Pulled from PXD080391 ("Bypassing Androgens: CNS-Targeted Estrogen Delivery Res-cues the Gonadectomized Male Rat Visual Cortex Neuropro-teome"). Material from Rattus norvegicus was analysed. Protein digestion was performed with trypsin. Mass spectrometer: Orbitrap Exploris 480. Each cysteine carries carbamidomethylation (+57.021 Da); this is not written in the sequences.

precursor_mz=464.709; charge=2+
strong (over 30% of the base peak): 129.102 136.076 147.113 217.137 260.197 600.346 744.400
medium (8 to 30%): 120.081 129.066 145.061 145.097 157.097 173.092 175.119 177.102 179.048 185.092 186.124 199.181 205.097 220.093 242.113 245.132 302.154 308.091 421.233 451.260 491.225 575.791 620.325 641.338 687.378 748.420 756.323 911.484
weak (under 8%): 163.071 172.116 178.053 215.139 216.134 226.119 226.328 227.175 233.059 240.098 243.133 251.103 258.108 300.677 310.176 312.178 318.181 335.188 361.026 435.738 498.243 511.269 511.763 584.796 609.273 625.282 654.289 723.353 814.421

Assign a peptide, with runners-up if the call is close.
TAMGEEYK
Conf.: 98%

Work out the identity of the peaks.
ion	m/z
y1-H2O	129.102
y1	147.113
imm Y	136.076
a2	145.097
y6	756.323
b2	173.092
y5	625.282
y2	310.176
Probably co-isolated: SPGSPQLSR, charge 2, m/z 464.75; its peaks: y1 175.119, b2 185.092, b3 242.113, y5 600.346, y6 687.378, y7 744.400